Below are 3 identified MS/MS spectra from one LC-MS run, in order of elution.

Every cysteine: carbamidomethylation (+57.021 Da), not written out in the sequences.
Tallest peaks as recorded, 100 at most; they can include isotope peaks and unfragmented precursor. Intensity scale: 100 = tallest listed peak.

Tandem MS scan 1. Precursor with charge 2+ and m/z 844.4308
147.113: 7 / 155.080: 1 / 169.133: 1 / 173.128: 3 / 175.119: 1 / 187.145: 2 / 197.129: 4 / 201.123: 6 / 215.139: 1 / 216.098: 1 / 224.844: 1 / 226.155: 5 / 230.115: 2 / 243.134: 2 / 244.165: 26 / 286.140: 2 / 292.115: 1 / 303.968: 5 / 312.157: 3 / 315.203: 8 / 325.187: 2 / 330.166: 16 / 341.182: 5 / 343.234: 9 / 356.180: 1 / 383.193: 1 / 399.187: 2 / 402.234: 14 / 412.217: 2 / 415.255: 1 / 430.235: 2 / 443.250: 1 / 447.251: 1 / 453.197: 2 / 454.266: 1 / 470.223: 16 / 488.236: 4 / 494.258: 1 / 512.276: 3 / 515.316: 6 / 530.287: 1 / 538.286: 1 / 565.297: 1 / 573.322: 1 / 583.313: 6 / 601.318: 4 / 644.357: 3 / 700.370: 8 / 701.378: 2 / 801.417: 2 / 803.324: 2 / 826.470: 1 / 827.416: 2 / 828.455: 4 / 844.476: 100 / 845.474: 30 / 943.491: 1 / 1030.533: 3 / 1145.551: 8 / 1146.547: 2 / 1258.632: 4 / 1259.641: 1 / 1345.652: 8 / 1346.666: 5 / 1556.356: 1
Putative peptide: LTQSLDSDKPMEPVK (95%)
Explained intensity: 24% | Bond coverage: 9 of 14 | Source protein: Ras-associated and pleckstrin homology domains-containing protein 1 (RAPH1, Q70E73)
Annotated peaks:
y1 147.113
a2 187.145
b2-H2O 197.129
b2 215.139
a3 315.203
b3-H2O 325.187
internal-DKP 341.182
y3 343.234
a4 402.234
b4-H2O 412.217
b4 430.235
y4-H2O 454.266
y6 700.370
y6 iso1 701.378
y7 828.455
y8 943.491
y9 1030.533
y10 1145.551
y10 iso1 1146.547
y11 1258.632
y11 iso1 1259.641

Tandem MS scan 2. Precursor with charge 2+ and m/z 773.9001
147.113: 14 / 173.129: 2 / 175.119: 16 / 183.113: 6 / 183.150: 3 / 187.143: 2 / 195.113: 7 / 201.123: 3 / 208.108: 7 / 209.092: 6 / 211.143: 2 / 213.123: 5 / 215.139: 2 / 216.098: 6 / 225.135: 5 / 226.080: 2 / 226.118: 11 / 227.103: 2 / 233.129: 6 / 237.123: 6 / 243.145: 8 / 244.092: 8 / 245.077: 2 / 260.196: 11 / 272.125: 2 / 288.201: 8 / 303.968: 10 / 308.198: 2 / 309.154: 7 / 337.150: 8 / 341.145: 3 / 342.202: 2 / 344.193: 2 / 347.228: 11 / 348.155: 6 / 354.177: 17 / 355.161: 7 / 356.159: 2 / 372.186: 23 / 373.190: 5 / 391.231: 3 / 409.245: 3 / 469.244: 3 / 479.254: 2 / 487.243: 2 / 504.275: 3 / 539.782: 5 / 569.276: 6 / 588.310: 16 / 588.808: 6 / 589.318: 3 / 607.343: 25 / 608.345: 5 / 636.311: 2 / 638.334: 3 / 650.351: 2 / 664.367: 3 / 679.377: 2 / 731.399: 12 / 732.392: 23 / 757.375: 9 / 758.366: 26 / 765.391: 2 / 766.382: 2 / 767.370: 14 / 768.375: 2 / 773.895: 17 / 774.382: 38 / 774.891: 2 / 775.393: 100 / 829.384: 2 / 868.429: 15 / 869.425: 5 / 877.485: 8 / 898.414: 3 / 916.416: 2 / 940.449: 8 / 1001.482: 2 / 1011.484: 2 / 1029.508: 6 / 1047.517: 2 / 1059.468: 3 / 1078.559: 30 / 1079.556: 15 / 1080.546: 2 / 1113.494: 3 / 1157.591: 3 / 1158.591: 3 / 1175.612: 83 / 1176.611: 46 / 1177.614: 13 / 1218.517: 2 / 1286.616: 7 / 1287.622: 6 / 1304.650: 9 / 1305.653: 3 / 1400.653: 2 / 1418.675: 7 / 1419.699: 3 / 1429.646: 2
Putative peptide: KNEPPLTCPYSLK (99%)
Explained intensity: 58% | Bond coverage: 9 of 12 | Source protein: Translocation protein SEC63 homolog (SEC63, Q9UGP8)
Annotated peaks:
y1 147.113
internal-SL-CO 173.129
internal-SL-H2O 183.113
internal-PL-CO 183.150
internal-LT-CO 187.143
internal-PP 195.113
internal-SL 201.123
internal-EP-H2O 209.092
internal-PL 211.143
internal-LT 215.139
internal-NE-CO 216.098
b2-H2O 225.135
internal-NE-H2O 226.080
b2-NH3 226.118
internal-EP 227.103
b2 243.145
internal-NE 244.092
y2 260.196
internal-PPL 308.198
internal-NEP 341.145
a3 344.193
y3 347.228
internal-PYS 348.155
b3-H2O 354.177
b3-NH3 355.161
b3 372.186
b3 iso1 373.190
internal-PPLT 409.245
b4 469.244
y9++ 539.782
internal-PPLTC 569.276
y10++ 588.310
y10++ iso1 588.808
y5 607.343
y5 iso1 608.345
b6 679.377
precursor-NH3++ 765.391
y6 767.370
y6 iso1 768.375
precursor++ 773.895
y7 868.429
y7 iso1 869.425
b8 940.449
y9 1078.559
y9 iso1 1079.556
y10-H2O 1157.591
y10-H2O iso1 1158.591
y10 1175.612
y10 iso1 1176.611
y10 iso2 1177.614
y11 1304.650
y11 iso1 1305.653

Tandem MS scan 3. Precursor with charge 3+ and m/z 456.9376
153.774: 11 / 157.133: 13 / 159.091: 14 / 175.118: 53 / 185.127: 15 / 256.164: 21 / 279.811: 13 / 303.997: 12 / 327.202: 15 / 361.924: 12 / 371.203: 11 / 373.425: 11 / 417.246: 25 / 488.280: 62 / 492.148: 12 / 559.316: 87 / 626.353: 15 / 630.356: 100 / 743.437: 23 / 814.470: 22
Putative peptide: AALLWALAAALER (99%)
Explained intensity: 84% | Bond coverage: 8 of 12 | Source protein: Aldehyde dehydrogenase family 16 member A1 (ALDH16A1, Q8IZ83)
Annotated peaks:
internal-AL-CO 157.133
W immonium 159.091
y1 175.118
internal-AL 185.127
b3 256.164
internal-ALAA 327.202
internal-LWA 371.203
y3 417.246
y4 488.280
y5 559.316
y6 630.356
y7 743.437
y8 814.470

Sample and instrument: The sample was taken from Homo sapiens. The study asks how loss of the E3 ubiquitin ligase TRAF7, mutated in meningioma, rewires the proteome of primary meningeal cells. These shotgun proteome runs likely compare TRAF7 knockdown (shTRAF7) with GFP control knockdown (shGFP), in triplicate. Conditions of this sample: material: primary meningeal cells; extract: tryptic digest, total proteome. The peptides result from digestion with trypsin. Instrument of acquisition: Q Exactive HF.